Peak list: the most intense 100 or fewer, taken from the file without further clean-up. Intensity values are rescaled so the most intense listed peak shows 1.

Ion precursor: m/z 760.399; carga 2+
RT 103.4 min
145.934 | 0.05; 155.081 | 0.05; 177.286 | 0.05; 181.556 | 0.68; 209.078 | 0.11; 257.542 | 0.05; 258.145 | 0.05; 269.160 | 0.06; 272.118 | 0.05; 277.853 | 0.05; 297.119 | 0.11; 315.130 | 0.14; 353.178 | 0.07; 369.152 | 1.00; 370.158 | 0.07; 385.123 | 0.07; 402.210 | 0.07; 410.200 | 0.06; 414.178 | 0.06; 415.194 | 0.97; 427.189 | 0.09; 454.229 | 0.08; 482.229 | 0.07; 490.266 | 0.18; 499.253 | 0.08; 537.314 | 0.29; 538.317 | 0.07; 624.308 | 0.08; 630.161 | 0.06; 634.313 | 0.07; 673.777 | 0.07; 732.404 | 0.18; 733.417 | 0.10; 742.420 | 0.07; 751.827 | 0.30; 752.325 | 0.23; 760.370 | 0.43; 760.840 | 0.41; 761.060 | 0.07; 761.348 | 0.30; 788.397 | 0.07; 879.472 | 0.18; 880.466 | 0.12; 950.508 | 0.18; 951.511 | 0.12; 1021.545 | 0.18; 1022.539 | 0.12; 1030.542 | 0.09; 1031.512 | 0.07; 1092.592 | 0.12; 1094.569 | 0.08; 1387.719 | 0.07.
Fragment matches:
| m/z | ion |
|---|---|
| 490.266 | y4+ |
| 732.404 | y6+ +GK[Carbamidomethyl] |
| 879.472 | y7+ +F |
| 950.508 | y8+ +A |
| 1021.545 | y9+ +A |
| 1092.592 | y10+ +A |
| 315.130 | b3+ +EAN |
| 499.253 | b5+ +LA |
| 788.397 | b8+ +AAF |
| 1030.542 | b10+ +GK[Carbamidomethyl] |
| 297.119 | b3-H2O+ |
| 410.200 | b4-H2O+ |
| 482.229 | b5-NH3+ |
| 951.511 | y8+ M+1 |
Top candidate: EANLAAAFGK[Carbamidomethyl]PINF (0.75)
Precursor neutral mass: 1518.783 Da

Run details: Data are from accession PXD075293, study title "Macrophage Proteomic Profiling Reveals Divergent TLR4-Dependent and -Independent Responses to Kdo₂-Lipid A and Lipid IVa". The material is from Mus musculus. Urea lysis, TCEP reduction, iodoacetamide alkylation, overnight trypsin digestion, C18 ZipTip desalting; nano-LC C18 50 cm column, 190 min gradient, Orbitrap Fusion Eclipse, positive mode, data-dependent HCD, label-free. Conditions of this sample: strain: immortalized bone-marrow-derived macrophages (iBMDM); material: cells; genotype: wild type; treatment: Pam3CSK4 priming then transfected Kdo2-lipid A (double stimulation); time: 6 h priming then 24 h transfection. Proteolysis was carried out with trypsin. Which fragmentation method? HCD.